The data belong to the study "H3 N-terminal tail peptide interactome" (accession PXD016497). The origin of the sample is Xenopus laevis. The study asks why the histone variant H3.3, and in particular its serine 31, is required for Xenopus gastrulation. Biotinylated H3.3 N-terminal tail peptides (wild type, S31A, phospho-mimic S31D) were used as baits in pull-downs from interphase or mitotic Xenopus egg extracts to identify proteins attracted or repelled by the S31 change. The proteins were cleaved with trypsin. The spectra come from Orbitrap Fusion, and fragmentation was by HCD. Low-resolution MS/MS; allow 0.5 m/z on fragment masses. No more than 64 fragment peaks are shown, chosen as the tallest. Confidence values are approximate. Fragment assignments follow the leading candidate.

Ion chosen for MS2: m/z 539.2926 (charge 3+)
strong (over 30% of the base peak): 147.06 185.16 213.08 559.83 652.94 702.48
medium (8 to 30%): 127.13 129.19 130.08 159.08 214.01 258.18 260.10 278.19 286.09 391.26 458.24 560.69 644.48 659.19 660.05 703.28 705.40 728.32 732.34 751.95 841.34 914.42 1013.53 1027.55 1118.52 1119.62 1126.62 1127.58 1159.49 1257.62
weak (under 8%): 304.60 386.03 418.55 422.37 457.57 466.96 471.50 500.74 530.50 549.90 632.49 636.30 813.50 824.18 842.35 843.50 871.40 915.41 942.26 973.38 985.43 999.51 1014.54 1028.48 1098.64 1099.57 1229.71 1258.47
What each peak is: 702.48 is y12^2+, 185.16 is a2, 652.94 is y11^2+, 213.08 is b2, 147.06 is y1, 559.83 is y10^2+, 278.19 is y2, 1118.52 is y10, 129.19 is y1-H2O, 159.08 is imm. W, 751.95 is y13^2+, 914.42 is y8-H2O, 1119.62 is y10 iso1, 260.10 is y2-H2O, 391.26 is y3, 915.41 is y8-H2O iso1, 466.96 is y8^2+
Plausible peptides:
1) LVVWGEDRQAALMK (very high, 99%)
Mods: none; Elemental formula: C72H118N20O20S; Calculated monoisotopic mass: 1614.8552 Da; Cleavages seen: 8 of 13; Source protein: Methylcrotonoyl-CoA carboxylase subunit alpha, mitochondrial (mccc1.S, Q6GMB7); Residues: 431-444; Measured neutral mass: 1614.856 Da; Stretches of unproven order: G5-E6, D7-A11